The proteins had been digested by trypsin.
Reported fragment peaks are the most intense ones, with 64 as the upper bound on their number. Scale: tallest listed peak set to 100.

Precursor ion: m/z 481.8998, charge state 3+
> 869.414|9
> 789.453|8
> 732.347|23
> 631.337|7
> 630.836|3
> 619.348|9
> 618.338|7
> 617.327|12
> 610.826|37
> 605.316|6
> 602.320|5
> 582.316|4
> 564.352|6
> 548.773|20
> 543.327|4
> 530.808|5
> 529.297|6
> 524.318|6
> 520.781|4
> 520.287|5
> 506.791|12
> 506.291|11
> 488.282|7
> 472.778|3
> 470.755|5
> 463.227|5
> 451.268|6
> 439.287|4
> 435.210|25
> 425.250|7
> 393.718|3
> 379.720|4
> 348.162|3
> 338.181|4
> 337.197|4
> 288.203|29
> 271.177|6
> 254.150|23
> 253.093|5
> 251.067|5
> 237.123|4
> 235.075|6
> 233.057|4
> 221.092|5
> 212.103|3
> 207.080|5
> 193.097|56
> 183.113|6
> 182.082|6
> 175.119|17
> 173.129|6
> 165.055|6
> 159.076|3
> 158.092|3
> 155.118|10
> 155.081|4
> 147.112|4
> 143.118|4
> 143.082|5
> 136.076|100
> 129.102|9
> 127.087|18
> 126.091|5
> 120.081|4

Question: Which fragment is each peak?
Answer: y2 = 288.203, y7^2+ = 435.210, y6 = 732.347, y10^2+ = 548.773, y1 = 175.119, y5 = 617.327, y7 = 869.414, y4 = 488.282, b2 = 235.075, y11^2+ = 605.316, y2-NH3 = 271.177, a2 = 207.080, b3 = 348.162, y1-NH3 = 158.092

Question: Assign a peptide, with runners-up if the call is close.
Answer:
1) M[Oxidation]SLGGLHDEAEIR, probability 99%

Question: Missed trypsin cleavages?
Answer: Missed cleavages: none.

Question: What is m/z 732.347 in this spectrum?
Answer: The identity of the m/z 732.347 peak is y6: the last 6 residues (DEAEIR), charge 1+.

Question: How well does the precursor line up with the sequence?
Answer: A theoretical m/z of 481.9014 puts the error at -3.3 ppm.

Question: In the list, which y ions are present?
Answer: y1, y2, y4, y5, y6, y7, y10 and y11.